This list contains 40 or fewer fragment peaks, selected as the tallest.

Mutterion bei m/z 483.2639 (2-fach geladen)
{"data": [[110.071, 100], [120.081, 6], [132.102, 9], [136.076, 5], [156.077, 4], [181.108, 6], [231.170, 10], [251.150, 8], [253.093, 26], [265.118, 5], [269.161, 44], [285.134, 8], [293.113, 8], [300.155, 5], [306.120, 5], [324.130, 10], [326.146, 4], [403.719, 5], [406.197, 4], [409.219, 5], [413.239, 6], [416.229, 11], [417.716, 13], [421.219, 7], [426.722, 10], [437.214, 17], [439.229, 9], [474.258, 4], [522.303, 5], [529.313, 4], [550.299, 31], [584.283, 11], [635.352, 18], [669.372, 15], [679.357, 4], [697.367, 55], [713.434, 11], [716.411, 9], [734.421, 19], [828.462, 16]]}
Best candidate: HDALLFHL
Confidence in the match: 0.99
Modifications: none
Chemical formula: C46H68N12O11
Monoisotopic mass: 964.5131 Da
Precursor mass error: +0.2 ppm
Intensity explained: 76%
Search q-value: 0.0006
Species: Homo sapiens
Residues the ladder does not order: none
Assignments:
- 132.102: y1
- 269.161: y2
- 416.229: y3
- 529.313: y4
- 713.434: y6
- 828.462: y7
- 253.093: b2
- 324.130: b3
- 437.214: b4
- 550.299: b5
- 697.367: b6
- 417.716: b7²⁺
- 251.150: y2-H2O
- 306.120: b3-H2O
- 679.357: b6-H2O
- 409.219: a4
- 522.303: a5
- 669.372: a6
- 474.258: precursor-H2O²⁺
- 285.134: int(FH)
- 300.155: int(DAL)
- 413.239: int(DALL)
- 110.071: H immonium
- 120.081: F immonium
Further peaks fit a co-eluting peptide: THSLPVVVI (2+, m/z 482.80): y2 231.170, b3 326.146, b4 439.229, b6 635.352, b7 734.421

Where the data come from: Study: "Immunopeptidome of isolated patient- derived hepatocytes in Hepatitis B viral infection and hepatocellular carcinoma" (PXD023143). Sampled organism(s): Homo sapiens. The study maps HLA class I peptides presented by primary hepatocytes isolated from liver tissue of patients with HBV infection and/or hepatocellular carcinoma, to find HBV-derived and tumour-associated antigen peptides for immunotherapy. Hepatocytes from tumour-free and tumour tissues were isolated without perfusion, HLA-I complexes were immunoprecipitated, and the eluted peptides were identified by LC-MS/MS. Sample details: extract: HLA-I bound peptides (immunoprecipitation). Prep note: protease digestion skipped. For these measurements the instrument was Orbitrap Fusion Lumos and fragmentation was done by HCD.